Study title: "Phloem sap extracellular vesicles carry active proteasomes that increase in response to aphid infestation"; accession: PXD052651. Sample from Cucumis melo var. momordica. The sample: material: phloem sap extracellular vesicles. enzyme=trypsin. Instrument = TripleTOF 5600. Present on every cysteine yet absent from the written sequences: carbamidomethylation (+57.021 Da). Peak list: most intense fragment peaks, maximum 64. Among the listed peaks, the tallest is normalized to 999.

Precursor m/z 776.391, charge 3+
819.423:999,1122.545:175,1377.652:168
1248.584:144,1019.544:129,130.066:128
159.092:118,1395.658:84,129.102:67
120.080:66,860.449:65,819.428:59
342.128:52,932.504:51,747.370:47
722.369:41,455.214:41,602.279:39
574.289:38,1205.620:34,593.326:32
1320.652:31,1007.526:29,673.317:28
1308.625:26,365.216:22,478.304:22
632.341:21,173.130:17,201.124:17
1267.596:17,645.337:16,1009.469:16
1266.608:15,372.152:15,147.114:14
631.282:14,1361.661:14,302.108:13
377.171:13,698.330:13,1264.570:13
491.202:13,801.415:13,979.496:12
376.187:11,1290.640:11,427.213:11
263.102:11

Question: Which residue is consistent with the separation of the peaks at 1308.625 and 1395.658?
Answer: The distance between the peaks is 87.033, which fits the residue mass of serine (S), 87.032.

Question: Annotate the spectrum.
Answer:
147.114 → y1 +K
365.216 → y3 +FA
478.304 → y4 +L
593.326 → y5 +D
722.369 → y6 +E
819.423 → y7 +P
932.504 → y8 +I
1019.544 → y9 +S
1205.620 → y10 +W
1320.652 → y11 +D
632.341 → b5
747.370 → b6 +D
860.449 → b7 +I
1007.526 → b8 +F
1122.545 → b9 +D
1308.625 → b10 +W
1395.658 → b11 +S
698.330 → b11++
129.102 → y1-H2O
201.124 → y2-NH3
801.415 → y7-H2O
1290.640 → b10-H2O
1377.652 → b11-H2O
263.102 → int FD
342.128 → int PED
376.187 → int FDI
455.214 → int IPED
602.279 → int PEDLF
673.317 → int PEDLFA
120.080 → F immonium
159.092 → W immonium

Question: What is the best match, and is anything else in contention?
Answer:
* IKENFDIFDWSIPEDLFAK (prob. 99%)

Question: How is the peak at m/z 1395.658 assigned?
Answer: m/z 1395.658 is labelled b11, which refers to the first 11 residues (IKENFDIFDWS), charge 1+.

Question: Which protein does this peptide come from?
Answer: Aldo-keto reductase family 4 member C9-like (E6C27_scaffold30G001740, A0A5A7TNR2), residues 440 to 458 (other genes whose proteins hold it: 2).

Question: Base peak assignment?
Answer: The signal at m/z 819.423 is annotated y7: the last 7 residues (PEDLFAK), charge 1+.